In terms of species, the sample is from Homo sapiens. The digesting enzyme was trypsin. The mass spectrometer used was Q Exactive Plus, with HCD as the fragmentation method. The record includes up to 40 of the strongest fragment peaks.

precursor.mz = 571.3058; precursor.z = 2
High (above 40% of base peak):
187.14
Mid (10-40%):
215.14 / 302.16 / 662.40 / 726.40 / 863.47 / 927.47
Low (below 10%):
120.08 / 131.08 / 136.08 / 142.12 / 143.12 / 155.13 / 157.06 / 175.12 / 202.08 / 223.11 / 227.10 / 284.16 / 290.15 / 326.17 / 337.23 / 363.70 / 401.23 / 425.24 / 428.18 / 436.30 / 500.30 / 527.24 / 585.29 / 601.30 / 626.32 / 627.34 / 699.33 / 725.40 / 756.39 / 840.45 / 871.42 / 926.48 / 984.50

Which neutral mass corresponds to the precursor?
Taking the proton mass 1.00728 off the m/z and then multiplying by 2 gives 1140.597 Da.

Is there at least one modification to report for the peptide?
Yes, record oxidation on M9 and a heavy SILAC label on K10.

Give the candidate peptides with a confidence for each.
{"TISNPEVVM[Oxidation]K[Label:13C(6)15N(2)]": "firm"}

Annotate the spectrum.
155.13 [y1] | 302.16 [y2] | 401.23 [y3] | 500.30 [y4] | 726.40 [y6] | 363.70 [y6++] | 927.47 [y8] | 215.14 [b2] | 840.45 [b8] | 337.23 [y3-CH4SO] | 436.30 [y4-CH4SO] | 662.40 [y6-CH4SO] | 863.47 [y8-CH4SO] | 284.16 [b3-H2O] | 187.14 [a2] | 202.08 [int SN] | 227.10 [int PE] | 326.17 [int PEV] | 425.24 [int PEVV] | 428.18 [int SNPE]

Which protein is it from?
Afadin (AFDN, P55196), residues 214 to 223.

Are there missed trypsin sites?
It has none.